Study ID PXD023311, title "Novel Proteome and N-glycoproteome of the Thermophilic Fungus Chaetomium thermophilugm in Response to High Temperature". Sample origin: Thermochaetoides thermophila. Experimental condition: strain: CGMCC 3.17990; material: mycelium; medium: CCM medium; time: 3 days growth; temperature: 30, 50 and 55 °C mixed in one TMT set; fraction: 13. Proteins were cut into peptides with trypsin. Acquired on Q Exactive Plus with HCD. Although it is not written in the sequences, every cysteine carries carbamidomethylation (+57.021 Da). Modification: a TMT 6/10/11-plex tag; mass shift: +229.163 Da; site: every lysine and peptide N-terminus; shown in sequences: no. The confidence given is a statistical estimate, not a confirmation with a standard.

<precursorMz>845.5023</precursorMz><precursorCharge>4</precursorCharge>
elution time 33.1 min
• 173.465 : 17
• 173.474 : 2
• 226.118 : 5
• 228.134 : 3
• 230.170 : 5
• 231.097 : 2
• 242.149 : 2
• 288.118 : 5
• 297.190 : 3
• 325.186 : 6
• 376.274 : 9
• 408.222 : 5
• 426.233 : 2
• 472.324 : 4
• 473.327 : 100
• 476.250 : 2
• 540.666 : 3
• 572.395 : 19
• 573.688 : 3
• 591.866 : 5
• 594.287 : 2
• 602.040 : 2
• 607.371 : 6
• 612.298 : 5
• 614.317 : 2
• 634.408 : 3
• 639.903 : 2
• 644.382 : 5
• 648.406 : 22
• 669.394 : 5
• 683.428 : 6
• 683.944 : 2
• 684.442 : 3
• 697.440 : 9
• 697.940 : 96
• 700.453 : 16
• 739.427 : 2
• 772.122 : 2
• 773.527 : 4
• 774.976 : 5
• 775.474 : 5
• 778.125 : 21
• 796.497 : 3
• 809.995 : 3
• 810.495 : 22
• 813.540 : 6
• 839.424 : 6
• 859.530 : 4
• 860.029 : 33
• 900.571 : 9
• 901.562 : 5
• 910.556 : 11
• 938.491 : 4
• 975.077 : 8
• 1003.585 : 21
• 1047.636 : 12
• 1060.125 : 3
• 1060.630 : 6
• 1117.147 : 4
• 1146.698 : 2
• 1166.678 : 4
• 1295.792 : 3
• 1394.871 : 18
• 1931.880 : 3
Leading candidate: SVKPAGPSLVPGAVTEGLNVFSLQVPK
Confidence: confident
Mass error: -2.8 ppm
Explained intensity: 77%
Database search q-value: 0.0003
Source protein: Pyruvate dehydrogenase complex protein X component, mitochondrial (CTHT_0025050, G0S5Q0)
Residues: 390-416
Organism: Chaetomium thermophilum
Neutral mass: 3377.980 Da
Labelled peaks: int. PAG at 226.118, int. LN at 228.134, tag ion at 230.170, int. TE at 231.097, int. LQ at 242.149, int. TEG at 288.118, int. QVP at 325.186, y1 at 376.274, int. PGAVT at 426.233, y2 at 473.327, int. FSLQ at 476.250, y3 at 572.395, b8^2 at 591.866, b9^2 at 648.406, y4-NH3 at 683.428, b10^2 at 697.940, y4 at 700.453, b3 at 773.527, b12^2 at 774.976, b12^2+i at 775.474, b13^2 at 810.495, y5 at 813.540, b14^2 at 860.029, y6 at 900.571, b15^2 at 910.556, b16^2 at 975.077, b17^2 at 1003.585, y7 at 1047.636, b18^2 at 1060.125, b18^2+i at 1060.630, b19^2 at 1117.147, y8 at 1146.698, b20^2 at 1166.678, b10 at 1394.871